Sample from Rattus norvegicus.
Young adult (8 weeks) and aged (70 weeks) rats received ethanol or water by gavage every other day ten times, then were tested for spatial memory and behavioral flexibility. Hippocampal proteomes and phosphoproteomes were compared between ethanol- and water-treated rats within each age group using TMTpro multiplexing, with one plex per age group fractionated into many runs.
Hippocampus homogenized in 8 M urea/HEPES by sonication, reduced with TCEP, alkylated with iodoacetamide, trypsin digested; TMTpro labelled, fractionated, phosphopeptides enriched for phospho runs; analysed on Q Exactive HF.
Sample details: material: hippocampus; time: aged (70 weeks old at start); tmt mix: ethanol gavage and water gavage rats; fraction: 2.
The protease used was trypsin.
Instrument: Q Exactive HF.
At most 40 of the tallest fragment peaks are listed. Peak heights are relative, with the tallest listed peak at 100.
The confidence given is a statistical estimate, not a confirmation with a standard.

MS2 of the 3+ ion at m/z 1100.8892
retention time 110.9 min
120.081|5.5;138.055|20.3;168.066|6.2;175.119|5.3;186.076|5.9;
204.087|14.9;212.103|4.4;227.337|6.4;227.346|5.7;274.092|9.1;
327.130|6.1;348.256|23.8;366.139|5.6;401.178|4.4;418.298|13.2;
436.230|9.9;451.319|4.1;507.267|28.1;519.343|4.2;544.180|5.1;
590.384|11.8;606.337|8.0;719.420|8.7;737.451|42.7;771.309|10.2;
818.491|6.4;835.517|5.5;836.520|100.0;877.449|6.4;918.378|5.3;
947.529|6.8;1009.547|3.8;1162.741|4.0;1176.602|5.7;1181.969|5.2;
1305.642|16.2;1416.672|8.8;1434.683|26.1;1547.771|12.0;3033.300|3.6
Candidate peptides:
#1 [TMTpro]-ITAFVPNDGC[Carbamidomethyl]LNFIEENDEVLVAGFGR | 99%
PTMs: a TMTpro tag on the N-terminus and carbamidomethylation on C10; Chemical formula: C141[13C]7H227N35[15N]2O46S; Monoisotopic mass: 3299.6457 Da; Precursor error: +0.0 ppm; Backbone bonds with an ion: 16 of 26; Order not fixed by the main ion series: P6-F13, N17-D18, G24-G26
Annotated peaks: 836.52 b5; 737.45 b4; 507.27 y5; 1434.68 y13; 1305.64 y12; 418.30 b1; 1547.77 y14; 590.38 b3; 436.23 y4; 1416.67 y13-H2O; 719.42 y7; 606.34 y6; 947.53 y9; 818.49 y8; 327.13 internal-PND; 1176.60 y11; 120.08 imm F; 175.12 y1; 544.18 internal-PNDGC[Carbamidomethyl]; 212.10 internal-PN; 519.34 b2